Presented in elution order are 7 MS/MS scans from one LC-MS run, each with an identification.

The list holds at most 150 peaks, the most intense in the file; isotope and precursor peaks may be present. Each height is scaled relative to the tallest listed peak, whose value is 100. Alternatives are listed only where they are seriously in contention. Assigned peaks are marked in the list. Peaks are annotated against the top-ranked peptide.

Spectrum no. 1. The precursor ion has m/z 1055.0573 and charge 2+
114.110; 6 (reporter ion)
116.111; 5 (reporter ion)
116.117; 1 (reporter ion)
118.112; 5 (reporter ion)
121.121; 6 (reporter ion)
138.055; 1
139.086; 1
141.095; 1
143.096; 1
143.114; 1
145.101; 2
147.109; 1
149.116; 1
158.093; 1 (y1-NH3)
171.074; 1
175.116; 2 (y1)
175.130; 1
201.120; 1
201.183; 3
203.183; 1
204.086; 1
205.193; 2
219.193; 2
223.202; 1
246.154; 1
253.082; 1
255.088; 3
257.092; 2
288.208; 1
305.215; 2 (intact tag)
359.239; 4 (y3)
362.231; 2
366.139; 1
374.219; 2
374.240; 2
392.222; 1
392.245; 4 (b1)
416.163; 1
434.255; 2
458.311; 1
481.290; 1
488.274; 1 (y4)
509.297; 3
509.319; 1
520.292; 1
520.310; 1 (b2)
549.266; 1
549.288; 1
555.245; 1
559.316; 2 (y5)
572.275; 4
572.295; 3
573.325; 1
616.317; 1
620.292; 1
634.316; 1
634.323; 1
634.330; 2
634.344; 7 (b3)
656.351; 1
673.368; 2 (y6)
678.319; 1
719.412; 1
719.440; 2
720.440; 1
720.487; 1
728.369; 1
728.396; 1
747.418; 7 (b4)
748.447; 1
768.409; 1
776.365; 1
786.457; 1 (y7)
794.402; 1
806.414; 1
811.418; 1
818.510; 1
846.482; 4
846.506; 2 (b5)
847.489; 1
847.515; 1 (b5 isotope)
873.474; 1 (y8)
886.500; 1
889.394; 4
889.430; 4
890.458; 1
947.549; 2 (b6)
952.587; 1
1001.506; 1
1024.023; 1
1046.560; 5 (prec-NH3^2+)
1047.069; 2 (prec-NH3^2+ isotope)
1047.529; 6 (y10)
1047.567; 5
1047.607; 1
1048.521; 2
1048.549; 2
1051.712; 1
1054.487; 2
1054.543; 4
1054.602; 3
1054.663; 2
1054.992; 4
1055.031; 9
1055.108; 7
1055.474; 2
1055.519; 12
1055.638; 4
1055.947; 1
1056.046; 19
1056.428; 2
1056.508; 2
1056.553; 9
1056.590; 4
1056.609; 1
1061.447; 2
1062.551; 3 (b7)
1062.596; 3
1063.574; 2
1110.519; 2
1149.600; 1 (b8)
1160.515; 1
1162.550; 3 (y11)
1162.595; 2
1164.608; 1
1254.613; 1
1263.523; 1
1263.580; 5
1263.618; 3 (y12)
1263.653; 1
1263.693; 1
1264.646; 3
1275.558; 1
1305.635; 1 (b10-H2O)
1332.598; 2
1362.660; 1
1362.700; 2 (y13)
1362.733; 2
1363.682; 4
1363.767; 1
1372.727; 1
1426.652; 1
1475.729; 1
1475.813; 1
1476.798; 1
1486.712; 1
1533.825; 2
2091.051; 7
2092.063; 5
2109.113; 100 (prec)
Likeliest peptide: [+304.2054]-SQNIVTDSSSLNAEAIR
Confidence: almost certain, 99%
Modified residues: an iTRAQ 8-plex tag on the N-terminus
Monoisotopic mass: 2108.1016 Da

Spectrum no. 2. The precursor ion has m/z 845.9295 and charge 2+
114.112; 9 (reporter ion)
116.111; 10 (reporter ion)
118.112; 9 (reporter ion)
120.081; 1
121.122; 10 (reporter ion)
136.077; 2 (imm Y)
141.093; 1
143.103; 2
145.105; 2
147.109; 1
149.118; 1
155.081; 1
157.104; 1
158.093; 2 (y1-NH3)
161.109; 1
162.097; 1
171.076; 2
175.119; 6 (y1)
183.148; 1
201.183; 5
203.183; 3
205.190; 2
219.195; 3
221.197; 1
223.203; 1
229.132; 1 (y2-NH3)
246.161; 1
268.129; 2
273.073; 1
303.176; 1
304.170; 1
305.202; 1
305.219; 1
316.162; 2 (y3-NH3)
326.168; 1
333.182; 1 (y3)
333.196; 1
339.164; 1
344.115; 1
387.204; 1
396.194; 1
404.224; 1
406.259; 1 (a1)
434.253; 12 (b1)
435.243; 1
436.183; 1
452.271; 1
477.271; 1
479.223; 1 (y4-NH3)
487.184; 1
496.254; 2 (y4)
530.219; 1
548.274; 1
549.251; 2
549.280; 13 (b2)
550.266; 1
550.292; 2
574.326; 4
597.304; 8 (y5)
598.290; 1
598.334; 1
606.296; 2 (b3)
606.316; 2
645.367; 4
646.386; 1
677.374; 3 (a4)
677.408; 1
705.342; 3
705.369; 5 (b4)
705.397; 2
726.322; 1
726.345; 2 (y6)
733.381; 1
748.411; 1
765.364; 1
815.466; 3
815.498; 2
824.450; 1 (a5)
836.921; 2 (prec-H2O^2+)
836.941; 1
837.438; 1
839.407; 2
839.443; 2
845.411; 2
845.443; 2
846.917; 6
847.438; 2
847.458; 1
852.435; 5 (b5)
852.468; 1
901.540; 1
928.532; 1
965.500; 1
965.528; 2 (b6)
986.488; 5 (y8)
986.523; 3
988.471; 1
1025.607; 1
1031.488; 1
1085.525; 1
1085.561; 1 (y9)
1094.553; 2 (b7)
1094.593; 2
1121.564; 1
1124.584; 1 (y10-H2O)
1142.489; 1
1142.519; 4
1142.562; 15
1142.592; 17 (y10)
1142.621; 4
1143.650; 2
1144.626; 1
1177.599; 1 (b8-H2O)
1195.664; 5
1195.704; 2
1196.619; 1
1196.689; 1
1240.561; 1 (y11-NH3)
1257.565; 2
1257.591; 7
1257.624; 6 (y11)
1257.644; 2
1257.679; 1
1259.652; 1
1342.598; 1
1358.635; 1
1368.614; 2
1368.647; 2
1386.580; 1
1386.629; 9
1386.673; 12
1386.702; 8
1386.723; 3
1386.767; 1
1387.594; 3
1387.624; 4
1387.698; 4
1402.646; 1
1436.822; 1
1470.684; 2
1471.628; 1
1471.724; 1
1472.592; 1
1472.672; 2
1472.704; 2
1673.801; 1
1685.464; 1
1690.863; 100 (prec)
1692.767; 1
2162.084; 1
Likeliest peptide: [+304.2054]-EDGVFLETYSAR
Confidence: almost certain, 99%
Modified residues: an iTRAQ 8-plex tag on the N-terminus
Monoisotopic mass: 1689.8517 Da

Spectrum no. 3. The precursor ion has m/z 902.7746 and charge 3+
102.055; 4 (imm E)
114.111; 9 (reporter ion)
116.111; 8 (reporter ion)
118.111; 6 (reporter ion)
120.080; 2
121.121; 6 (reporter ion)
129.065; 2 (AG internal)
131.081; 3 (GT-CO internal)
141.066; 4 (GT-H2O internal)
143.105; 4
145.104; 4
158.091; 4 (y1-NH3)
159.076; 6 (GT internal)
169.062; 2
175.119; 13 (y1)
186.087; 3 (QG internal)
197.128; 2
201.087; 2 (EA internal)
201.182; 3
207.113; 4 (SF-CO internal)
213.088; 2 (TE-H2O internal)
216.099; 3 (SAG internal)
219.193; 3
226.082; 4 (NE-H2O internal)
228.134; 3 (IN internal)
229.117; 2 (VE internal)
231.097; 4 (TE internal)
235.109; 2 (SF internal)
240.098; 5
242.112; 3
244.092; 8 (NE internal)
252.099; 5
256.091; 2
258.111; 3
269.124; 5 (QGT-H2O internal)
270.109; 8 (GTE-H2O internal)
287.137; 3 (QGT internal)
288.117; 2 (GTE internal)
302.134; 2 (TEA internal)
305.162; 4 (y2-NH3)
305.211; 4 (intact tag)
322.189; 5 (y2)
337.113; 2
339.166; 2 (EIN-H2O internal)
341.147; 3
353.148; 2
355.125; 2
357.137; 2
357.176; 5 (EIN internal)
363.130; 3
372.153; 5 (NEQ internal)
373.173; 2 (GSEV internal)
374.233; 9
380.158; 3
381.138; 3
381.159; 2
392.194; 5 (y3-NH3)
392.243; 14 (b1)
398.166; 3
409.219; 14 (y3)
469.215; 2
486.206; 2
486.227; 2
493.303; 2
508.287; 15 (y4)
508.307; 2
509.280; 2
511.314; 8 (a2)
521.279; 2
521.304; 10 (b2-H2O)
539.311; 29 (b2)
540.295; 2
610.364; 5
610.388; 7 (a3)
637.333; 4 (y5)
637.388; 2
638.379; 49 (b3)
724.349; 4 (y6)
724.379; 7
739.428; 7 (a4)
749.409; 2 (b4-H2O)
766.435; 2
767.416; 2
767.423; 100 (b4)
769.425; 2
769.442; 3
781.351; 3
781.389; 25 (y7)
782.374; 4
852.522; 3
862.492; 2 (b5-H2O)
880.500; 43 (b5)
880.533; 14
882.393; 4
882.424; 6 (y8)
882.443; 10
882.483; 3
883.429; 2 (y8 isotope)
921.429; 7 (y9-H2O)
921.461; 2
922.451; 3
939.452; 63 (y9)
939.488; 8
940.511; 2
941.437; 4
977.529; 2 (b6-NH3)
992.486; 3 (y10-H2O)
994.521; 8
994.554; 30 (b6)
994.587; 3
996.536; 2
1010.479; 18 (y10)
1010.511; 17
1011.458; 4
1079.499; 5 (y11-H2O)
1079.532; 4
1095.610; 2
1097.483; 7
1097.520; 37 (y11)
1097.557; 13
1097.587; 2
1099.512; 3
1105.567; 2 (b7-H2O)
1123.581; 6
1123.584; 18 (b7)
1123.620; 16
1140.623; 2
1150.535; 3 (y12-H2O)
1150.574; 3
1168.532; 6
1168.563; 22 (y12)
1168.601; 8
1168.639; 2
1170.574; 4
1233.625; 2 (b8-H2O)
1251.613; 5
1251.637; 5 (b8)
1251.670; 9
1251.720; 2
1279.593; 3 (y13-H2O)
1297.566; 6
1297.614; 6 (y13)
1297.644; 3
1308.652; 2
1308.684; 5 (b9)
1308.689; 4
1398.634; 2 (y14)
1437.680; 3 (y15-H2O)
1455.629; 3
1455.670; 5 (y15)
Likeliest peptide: [+304.2054]-SFVEINEQGTEASAGTGSEVSFR
Confidence: almost certain, 99%
Modified residues: an iTRAQ 8-plex tag on the N-terminus
Monoisotopic mass: 2705.3087 Da

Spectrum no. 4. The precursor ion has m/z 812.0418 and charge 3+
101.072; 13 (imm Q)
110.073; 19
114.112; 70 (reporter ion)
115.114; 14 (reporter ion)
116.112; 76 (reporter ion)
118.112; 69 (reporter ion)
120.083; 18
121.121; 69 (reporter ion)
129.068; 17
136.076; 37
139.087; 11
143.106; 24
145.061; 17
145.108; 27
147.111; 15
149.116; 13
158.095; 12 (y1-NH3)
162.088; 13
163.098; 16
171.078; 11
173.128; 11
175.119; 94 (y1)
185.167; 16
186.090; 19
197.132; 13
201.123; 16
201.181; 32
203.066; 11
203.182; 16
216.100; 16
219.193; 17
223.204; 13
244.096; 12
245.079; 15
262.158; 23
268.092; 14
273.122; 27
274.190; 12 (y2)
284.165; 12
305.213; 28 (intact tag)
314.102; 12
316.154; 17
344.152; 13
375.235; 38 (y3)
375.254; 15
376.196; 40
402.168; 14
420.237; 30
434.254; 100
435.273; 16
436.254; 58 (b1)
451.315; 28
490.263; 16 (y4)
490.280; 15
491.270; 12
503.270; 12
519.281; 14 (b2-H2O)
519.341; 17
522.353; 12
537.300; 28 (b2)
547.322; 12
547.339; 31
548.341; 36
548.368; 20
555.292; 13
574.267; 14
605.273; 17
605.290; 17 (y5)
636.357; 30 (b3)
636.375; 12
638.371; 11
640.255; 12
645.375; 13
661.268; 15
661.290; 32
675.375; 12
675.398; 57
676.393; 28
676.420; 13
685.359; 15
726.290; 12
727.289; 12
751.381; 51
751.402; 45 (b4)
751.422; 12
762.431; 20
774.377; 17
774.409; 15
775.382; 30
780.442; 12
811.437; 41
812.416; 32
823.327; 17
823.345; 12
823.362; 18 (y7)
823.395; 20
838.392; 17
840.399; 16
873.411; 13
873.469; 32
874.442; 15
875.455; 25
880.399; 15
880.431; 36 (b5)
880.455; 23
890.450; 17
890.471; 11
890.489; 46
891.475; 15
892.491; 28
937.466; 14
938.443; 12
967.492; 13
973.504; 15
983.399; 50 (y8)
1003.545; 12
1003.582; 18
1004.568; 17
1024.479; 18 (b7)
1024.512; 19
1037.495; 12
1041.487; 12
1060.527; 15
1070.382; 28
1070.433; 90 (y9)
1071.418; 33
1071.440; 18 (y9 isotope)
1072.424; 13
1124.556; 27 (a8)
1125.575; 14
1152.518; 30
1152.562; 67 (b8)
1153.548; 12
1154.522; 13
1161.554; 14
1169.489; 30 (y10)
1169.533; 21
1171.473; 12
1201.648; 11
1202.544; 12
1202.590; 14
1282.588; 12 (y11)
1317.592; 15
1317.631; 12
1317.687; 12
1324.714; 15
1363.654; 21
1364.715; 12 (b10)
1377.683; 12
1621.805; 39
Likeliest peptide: [+304.2054]-MTVDESGQLVSC[+57.0215]SMDDTVR
Confidence: almost certain, 99%
Modified residues: an iTRAQ 8-plex tag on the N-terminus and carbamidomethylation on C12
Monoisotopic mass: 2433.1129 Da

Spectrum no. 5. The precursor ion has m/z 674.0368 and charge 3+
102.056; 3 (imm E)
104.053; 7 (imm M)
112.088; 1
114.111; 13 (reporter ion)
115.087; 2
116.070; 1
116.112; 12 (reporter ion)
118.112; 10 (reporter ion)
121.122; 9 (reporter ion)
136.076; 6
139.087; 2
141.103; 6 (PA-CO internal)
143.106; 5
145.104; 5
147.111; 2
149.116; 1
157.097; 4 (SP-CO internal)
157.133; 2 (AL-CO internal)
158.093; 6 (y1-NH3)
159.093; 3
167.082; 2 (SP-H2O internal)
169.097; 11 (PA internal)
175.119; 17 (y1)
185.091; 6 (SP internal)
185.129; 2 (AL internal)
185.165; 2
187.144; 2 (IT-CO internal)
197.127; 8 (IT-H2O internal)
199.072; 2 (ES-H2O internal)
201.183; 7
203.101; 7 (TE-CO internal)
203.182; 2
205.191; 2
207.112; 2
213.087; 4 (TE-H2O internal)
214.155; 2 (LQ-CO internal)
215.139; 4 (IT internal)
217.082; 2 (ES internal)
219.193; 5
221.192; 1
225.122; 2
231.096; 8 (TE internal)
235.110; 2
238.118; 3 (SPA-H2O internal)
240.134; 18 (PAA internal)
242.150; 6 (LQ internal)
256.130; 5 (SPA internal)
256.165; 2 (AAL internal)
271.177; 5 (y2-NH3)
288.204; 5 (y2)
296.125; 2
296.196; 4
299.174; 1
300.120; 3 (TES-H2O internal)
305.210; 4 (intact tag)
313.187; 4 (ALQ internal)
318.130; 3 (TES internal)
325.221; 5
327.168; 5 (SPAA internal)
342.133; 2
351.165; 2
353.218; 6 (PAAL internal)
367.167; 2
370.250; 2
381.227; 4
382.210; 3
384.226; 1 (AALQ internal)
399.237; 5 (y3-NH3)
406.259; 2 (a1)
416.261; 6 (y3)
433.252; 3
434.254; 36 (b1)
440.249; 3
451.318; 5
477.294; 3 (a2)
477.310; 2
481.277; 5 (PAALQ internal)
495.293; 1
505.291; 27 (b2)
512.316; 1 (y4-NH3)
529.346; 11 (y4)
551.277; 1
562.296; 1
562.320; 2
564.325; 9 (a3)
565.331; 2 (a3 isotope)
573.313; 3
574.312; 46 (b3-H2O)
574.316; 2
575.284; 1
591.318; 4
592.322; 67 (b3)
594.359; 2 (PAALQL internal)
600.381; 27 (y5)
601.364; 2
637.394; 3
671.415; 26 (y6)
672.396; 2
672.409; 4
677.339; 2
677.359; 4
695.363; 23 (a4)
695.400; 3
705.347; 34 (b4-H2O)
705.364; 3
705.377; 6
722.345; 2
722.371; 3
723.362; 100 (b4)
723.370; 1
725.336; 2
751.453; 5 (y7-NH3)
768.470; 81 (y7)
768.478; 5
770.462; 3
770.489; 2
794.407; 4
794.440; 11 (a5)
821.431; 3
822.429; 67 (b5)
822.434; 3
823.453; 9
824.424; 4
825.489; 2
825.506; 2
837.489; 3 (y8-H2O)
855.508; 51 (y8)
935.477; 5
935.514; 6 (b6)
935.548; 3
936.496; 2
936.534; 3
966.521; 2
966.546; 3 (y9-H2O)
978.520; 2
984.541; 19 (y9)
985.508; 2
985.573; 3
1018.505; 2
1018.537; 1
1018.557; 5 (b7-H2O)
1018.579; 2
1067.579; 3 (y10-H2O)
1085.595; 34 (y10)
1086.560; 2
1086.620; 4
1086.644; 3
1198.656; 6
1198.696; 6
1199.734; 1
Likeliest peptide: [+304.2054]-EASMVITESPAALQLR
Confidence: almost certain, 99%
Modified residues: an iTRAQ 8-plex tag on the N-terminus
Monoisotopic mass: 2019.0977 Da

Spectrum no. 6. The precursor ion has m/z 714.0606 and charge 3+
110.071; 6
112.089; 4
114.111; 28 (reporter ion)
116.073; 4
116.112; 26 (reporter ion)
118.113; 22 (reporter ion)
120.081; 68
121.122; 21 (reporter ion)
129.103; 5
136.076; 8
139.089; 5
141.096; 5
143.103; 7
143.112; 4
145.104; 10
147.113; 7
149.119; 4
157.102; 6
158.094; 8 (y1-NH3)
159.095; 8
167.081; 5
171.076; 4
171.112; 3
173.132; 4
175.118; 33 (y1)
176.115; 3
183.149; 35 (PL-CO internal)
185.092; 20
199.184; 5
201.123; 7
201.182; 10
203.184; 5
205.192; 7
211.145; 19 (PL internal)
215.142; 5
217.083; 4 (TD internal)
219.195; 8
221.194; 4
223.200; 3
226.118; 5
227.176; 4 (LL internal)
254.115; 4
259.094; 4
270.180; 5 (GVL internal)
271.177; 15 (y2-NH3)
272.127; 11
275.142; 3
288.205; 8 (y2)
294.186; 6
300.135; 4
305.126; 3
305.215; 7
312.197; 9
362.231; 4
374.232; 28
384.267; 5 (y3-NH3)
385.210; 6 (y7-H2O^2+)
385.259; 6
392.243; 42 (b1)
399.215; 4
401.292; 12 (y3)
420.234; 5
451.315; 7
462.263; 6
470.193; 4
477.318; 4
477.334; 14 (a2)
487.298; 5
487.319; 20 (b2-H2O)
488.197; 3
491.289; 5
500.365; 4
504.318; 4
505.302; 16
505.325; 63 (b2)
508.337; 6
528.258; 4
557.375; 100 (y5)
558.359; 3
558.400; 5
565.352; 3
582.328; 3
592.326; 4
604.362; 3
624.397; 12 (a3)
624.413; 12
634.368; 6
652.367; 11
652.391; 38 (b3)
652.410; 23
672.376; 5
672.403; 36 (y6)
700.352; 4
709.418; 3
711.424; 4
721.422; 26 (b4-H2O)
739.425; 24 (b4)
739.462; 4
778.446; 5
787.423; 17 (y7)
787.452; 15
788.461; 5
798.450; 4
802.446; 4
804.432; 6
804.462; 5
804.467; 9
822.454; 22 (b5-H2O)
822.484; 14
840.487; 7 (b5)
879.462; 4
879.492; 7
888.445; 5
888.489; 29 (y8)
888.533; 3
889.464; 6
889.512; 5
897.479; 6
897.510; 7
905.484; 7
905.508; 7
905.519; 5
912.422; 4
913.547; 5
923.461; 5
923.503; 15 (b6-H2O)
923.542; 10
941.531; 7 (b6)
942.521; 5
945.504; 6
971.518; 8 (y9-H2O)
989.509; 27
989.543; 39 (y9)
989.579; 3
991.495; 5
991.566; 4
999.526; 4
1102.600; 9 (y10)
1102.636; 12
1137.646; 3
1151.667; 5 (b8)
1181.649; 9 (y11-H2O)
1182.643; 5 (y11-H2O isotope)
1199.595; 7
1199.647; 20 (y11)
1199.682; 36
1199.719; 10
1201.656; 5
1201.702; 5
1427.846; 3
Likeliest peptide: [+304.2054]-SLFSTTPLTTDDGVLLR
Confidence: almost certain, 99%
Modified residues: an iTRAQ 8-plex tag on the N-terminus
Monoisotopic mass: 2139.1730 Da

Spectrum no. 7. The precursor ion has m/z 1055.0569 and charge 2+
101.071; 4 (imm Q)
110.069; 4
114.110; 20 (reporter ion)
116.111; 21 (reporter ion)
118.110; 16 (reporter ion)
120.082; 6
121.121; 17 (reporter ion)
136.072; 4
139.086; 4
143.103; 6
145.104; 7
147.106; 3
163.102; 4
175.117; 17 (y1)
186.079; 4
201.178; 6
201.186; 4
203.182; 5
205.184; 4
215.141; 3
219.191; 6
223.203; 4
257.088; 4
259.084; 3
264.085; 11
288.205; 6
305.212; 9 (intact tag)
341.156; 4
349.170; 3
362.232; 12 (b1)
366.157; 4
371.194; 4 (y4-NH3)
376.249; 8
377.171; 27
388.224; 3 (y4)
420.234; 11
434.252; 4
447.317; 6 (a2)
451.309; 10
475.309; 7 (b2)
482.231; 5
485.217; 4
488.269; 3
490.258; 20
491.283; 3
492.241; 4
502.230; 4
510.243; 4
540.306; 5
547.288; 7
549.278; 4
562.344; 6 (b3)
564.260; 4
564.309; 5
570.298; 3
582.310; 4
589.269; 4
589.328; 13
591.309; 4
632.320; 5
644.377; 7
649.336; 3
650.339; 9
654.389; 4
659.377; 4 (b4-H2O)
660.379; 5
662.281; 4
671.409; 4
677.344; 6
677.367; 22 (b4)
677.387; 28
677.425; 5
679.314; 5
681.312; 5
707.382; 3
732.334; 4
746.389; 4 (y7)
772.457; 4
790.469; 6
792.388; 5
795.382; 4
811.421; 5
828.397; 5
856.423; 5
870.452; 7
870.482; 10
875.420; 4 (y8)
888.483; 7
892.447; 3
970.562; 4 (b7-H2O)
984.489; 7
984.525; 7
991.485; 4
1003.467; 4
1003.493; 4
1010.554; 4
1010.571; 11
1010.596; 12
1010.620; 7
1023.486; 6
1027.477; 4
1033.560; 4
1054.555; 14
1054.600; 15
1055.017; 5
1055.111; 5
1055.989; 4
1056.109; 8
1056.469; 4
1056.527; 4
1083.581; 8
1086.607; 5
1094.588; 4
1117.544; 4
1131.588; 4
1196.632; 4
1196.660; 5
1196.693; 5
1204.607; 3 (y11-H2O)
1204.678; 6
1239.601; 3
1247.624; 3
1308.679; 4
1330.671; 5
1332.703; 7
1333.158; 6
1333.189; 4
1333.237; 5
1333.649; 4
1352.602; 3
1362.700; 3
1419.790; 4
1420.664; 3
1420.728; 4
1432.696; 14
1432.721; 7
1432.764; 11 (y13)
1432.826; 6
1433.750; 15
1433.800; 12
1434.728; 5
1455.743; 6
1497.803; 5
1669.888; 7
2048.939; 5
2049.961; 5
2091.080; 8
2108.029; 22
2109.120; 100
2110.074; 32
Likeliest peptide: [+304.2054]-GISDPLTVFEQTEAAAR
Confidence: highly likely, 90%
Modified residues: an iTRAQ 8-plex tag on the N-terminus
Monoisotopic mass: 2108.1057 Da

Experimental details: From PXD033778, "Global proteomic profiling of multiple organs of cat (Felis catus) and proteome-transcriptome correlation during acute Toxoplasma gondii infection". organism=Felis catus. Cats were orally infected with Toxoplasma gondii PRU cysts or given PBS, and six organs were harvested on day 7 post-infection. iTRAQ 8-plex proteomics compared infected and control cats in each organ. Tissue lysed in urea/thiourea, trypsin digestion, 8-plex iTRAQ labelling, SCX into 20 fractions, nanoLC on C18, TripleTOF 5600 data-dependent acquisition. Protease used: trypsin. Note that the instrument was TripleTOF 5600.